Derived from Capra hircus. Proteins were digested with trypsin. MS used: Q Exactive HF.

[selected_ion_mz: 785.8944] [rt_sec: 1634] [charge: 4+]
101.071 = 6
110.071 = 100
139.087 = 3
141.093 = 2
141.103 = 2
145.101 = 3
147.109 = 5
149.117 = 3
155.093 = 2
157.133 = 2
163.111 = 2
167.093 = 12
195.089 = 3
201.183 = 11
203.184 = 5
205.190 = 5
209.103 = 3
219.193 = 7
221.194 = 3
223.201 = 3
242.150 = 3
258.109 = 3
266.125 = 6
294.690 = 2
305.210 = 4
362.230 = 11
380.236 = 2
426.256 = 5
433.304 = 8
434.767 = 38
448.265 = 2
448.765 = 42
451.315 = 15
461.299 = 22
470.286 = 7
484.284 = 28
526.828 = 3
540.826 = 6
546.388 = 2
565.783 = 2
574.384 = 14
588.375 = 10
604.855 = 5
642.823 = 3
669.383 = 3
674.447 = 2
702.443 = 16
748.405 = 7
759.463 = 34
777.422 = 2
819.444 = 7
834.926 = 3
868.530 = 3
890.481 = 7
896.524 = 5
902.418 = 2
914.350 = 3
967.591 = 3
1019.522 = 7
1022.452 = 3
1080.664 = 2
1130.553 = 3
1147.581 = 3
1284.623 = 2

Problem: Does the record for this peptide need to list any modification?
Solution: Yes. The peptide carries the following: an iTRAQ 8-plex tag on the N-terminus, carbamidomethylation on C21 and an iTRAQ 8-plex tag on K23.

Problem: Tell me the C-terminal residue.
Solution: Lysine, symbol K.

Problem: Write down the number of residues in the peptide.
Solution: The peptide is 23 residues long.

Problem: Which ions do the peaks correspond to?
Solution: y1 +K[iTRAQ8plex] 451.315 | y2 +H 588.375 | y2++ 294.690 | y3 +C[Carbamidomethyl] 748.405 | y4 +A 819.444 | y5 +A 890.481 | y6 +E 1019.522 | y7 +Q 1147.581 | y8++ +H 642.823 | y13++ 902.418 | b1 +[iTRAQ8plex]-G 362.230 | b2 +V 461.299 | b3 +L 574.384 | b4 +Q 702.443 | b5 +G 759.463 | b6 +H 896.524 | b6++ 448.765 | b7++ +A 484.284 | b8++ +I 540.826 | b9++ +Q 604.855 | b13++ 834.926 | y7-NH3 1130.553 | y7-NH3++ 565.783 | y15-NH3++ 1022.452 | a2 433.304 | a3 546.388 | a4 674.447 | a6 868.530 | int GH-CO 167.093 | int GH 195.089 | int HA 209.103 | int LQ 242.150 | int QE 258.109 | int HQ 266.125 | Q immonium 101.071 | H immonium 110.071 | cleaved tag 305.210

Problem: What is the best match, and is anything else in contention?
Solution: {"[iTRAQ8plex]-GVLQGHAIQETDDTSHQEAAC[Carbamidomethyl]HK[iTRAQ8plex]": "99%"}

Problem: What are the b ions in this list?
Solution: b1, b2, b3, b4, b5, b6, b7, b8, b9 and b13.

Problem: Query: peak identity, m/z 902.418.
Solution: m/z 902.418 represents y13++, namely the last 13 residues (TDDTSHQEAACHK), charge 2+.